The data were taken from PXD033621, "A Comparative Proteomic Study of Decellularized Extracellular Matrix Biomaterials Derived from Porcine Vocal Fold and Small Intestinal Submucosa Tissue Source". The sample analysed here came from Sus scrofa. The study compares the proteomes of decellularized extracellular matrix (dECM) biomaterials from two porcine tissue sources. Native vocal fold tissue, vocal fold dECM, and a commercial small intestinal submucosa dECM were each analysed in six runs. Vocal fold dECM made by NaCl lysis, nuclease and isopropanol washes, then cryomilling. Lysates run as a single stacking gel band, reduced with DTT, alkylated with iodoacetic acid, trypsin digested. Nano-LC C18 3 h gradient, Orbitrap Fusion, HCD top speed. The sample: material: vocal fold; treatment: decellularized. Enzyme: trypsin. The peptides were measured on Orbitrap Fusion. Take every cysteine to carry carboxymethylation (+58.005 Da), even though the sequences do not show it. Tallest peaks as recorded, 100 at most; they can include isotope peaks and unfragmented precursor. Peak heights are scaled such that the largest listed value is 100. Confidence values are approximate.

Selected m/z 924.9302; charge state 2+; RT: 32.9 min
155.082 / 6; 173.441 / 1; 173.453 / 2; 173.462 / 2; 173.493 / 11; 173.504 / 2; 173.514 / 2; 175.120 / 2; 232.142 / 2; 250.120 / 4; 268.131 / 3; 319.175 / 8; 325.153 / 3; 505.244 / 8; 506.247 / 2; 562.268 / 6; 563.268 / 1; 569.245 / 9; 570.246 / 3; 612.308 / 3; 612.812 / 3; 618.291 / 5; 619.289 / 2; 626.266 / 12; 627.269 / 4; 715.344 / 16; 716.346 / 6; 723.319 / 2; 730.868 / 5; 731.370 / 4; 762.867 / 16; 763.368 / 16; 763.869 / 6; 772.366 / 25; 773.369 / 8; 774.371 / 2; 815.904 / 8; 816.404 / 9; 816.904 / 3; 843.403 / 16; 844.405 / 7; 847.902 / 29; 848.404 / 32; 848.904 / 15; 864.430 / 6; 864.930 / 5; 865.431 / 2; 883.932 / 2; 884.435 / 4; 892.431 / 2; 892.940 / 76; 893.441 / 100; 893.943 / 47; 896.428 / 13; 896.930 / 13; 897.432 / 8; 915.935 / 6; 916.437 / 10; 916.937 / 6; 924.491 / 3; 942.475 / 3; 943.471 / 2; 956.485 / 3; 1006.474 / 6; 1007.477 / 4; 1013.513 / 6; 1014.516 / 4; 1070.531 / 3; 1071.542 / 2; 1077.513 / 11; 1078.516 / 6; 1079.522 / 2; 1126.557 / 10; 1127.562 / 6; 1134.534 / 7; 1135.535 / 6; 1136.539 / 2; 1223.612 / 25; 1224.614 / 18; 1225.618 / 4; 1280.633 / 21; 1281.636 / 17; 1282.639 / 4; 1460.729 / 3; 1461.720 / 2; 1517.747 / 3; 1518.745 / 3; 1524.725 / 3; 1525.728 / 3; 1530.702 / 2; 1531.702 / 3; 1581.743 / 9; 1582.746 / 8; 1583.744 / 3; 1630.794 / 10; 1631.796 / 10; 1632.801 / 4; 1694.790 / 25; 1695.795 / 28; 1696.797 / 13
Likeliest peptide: GPP(ox)GPM(ox)GPP(ox)GLAGPP(ox)GESGR (fairly confident)
Elemental formula: C77H121N23O28S
Share of listed intensity explained: 97%
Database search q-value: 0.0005
Interpreted peaks: 893.44 is prec-CH4SO 2+ 13C; 892.94 is prec-CH4SO 2+; 893.94 is prec-CH4SO 2+ 13C2; 848.40 is y18 2+ 13C; 847.90 is y18 2+; 1695.80 is y18 13C; 1694.79 is y18; 772.37 is y8; 1223.61 is y13; 1280.63 is y14; 1224.61 is y13 13C; 1281.64 is y14 13C; 762.87 is y16 2+; 715.34 is y7; 843.40 is y9; 763.37 is y16 2+ 13C; 848.90 is y18 2+ 13C2; 896.93 is y19 2+ 13C; 896.43 is y19 2+; 1696.80 is y18 13C2; 626.27 is b7; 1077.51 is b12; 1630.79 is y18-CH4SO; 1126.56 is y12; 1631.80 is y18-CH4SO 13C; 916.44 is prec-H2O 2+ 13C; 569.25 is b6; 1581.74 is y17; 816.40 is y18-CH4SO 2+ 13C; 773.37 is y8 13C; 1582.75 is y17 13C; 319.18 is y3; 815.90 is y18-CH4SO 2+; 897.43 is y19 2+ 13C2; 505.24 is y5; 1134.53 is b13; 844.41 is y9 13C; 155.08 is b2; 864.43 is y19-CH4SO 2+; 1013.51 is y11; 1006.47 is b11; 716.35 is y7 13C; 916.94 is prec-H2O 2+ 13C2; 1078.52 is b12 13C; 915.94 is prec-H2O 2+; 562.27 is b7-CH4SO; 1135.54 is b13 13C; 763.87 is y16 2+ 13C2; 1127.56 is y12 13C; 618.29 is y6; 864.93 is y19-CH4SO 2+ 13C; 730.87 is y16-CH4SO 2+; 1007.48 is b11 13C; 1282.64 is y14 13C2; 1225.62 is y13 13C2; 627.27 is b7 13C; 1014.52 is y11 13C; 1632.80 is y18-CH4SO 13C2; 731.37 is y16-CH4SO 2+ 13C; 250.12 is b3-H2O; 1517.75 is y17-CH4SO; 1518.75 is y17-CH4SO 13C; 268.13 is b3; 612.31 is y13 2+; 1524.73 is y16; 1070.53 is b13-CH4SO; 325.15 is b4; 1583.74 is y17 13C2; 956.49 is y10; 942.48 is b11-CH4SO; 570.25 is b6 13C; 1525.73 is y16 13C; 816.90 is y18-CH4SO 2+ 13C2; 1531.70 is b17 13C; 1460.73 is y16-CH4SO; 612.81 is y13 2+ 13C; 1530.70 is b17; 943.47 is b11-CH4SO 13C; 865.43 is y19-CH4SO 2+ 13C2; 1071.54 is b13-CH4SO 13C; 723.32 is b8; 1079.52 is b12 13C2; 232.14 is y2; 1461.72 is y16-CH4SO 13C; 506.25 is y5 13C; 774.37 is y8 13C2; 619.29 is y6 13C; 175.12 is y1; 1136.54 is b13 13C2; 563.27 is b7-CH4SO 13C